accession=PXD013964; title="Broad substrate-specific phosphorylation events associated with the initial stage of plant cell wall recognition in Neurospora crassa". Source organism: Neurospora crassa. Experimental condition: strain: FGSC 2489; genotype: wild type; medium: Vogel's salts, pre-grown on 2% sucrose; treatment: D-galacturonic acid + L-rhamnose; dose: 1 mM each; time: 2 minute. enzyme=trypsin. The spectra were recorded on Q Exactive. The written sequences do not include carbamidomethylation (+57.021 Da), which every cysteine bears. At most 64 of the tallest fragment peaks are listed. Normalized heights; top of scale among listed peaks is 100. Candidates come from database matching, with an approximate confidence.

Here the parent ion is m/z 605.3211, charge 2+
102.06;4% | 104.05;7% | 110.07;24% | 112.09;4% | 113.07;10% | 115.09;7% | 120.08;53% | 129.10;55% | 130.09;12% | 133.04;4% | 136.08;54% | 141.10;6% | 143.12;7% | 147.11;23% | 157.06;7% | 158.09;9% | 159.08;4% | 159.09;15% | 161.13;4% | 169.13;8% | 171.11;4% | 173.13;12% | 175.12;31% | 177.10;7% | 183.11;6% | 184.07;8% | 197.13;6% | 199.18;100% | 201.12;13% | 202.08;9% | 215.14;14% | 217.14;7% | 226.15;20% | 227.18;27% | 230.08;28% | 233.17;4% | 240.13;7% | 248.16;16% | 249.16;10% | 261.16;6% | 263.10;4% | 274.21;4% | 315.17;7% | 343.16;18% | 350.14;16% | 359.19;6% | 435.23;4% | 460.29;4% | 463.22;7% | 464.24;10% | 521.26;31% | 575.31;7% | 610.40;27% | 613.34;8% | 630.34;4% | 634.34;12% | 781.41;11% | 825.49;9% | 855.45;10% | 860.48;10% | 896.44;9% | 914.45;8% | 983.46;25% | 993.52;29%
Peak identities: y1 = 147.11 | y2 = 248.16 | y4 = 464.24 | y5 = 521.26 | y6 = 634.34 | y7 = 781.41 | y8 = 896.44 | y9 = 983.46 | b2 = 227.18 | y1-H2O = 129.10 | y1-NH3 = 130.09 | y3-H2O = 359.19 | a2 = 199.18 | int(SDF) = 350.14 | int(LSDF) = 463.22 | immonium E = 102.06 | immonium F = 120.08
ID: ILSDFIGSETK - near certain, 99%
PTMs: none | Bond coverage: 8 of 10 | Organism: Neurospora crassa | Order not shown by the fragments: S8-E9